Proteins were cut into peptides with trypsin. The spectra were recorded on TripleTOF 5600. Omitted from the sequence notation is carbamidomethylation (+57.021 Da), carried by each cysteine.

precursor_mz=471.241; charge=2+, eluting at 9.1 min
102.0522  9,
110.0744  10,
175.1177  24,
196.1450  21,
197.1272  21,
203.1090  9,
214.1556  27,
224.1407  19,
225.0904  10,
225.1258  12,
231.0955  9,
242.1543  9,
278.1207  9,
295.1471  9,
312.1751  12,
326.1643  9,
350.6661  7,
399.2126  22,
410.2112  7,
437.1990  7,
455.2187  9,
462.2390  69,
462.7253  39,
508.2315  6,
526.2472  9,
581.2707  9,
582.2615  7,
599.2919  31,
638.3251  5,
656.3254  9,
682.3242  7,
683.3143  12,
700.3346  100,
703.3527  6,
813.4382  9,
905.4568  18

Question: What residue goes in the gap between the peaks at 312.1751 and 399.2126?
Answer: Delta = 87.0375; match: serine (S) (residue mass 87.0320).

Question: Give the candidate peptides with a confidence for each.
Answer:
#1 QLTEASHR 0.99

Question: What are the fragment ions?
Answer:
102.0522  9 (n/a),
110.0744  10 (n/a),
175.1177  24 (y(1)),
196.1450  21 (n/a),
197.1272  21 (n/a),
203.1090  9 (n/a),
214.1556  27 (a(2)),
224.1407  19 (b(2)-H2O),
225.0904  10 (n/a),
225.1258  12 (b(2)-NH3),
231.0955  9 (internal-TE),
242.1543  9 (b(2)),
278.1207  9 (n/a),
295.1471  9 (y(2)-NH3),
312.1751  12 (y(2)),
326.1643  9 (n/a),
350.6661  7 (y(6)++),
399.2126  22 (y(3)),
410.2112  7 (n/a),
437.1990  7 (n/a),
455.2187  9 (b(4)-NH3),
462.2390  69 (prec-H2O++),
462.7253  39 (prec-NH3++),
508.2315  6 (n/a),
526.2472  9 (b(5)-NH3),
581.2707  9 (y(5)-H2O),
582.2615  7 (y(5)-NH3),
599.2919  31 (y(5)),
638.3251  5 (n/a),
656.3254  9 (n/a),
682.3242  7 (y(6)-H2O),
683.3143  12 (y(6)-NH3),
700.3346  100 (y(6)),
703.3527  6 (n/a),
813.4382  9 (n/a),
905.4568  18 (n/a)